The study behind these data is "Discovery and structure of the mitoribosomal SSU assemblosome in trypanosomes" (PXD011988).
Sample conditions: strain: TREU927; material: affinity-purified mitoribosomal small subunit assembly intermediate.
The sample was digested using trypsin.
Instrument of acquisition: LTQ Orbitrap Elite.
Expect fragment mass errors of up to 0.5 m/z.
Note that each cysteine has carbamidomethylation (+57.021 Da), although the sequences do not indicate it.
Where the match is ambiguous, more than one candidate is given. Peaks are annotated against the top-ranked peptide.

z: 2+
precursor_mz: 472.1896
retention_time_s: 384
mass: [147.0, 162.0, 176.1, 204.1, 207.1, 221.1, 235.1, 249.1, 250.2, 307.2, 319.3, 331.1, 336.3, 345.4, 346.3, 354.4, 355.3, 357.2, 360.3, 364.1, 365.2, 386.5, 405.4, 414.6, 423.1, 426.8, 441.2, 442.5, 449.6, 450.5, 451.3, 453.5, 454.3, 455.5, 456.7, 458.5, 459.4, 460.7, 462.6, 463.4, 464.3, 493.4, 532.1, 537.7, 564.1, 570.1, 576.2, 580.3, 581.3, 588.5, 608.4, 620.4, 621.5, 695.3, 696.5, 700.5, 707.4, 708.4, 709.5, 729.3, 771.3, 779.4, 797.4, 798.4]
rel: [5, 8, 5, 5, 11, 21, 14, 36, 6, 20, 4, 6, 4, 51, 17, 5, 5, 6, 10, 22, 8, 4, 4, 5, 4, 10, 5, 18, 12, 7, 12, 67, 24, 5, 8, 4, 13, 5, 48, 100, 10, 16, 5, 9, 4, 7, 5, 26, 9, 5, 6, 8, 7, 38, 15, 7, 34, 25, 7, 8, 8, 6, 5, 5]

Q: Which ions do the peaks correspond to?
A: 147.0 y1 +K, 307.2 y2 +C, 493.4 y3 +W, 580.3 y4 +S, 695.3 y5 +D, 249.1 b2 +[Gln->pyro-Glu]-QH, 364.1 b3 +D, 451.3 b4 +S, 797.4 b6 +WC, 221.1 a2, 463.4 prec-H2O++, 365.2 b3 13C, 581.3 y4 13C, 696.5 y5 13C

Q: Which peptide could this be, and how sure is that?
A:
- [Gln->pyro-Glu]-QHDSWCK (prob. 99%)

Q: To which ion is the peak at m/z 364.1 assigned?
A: That's b3 at m/z 364.1, in other words the first 3 residues (QHD), charge 1+.

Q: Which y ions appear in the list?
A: y1, y2, y3, y4 and y5.

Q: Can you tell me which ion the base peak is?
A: The identity of the m/z 463.4 peak is prec-H2O++: the whole peptide after loss of water.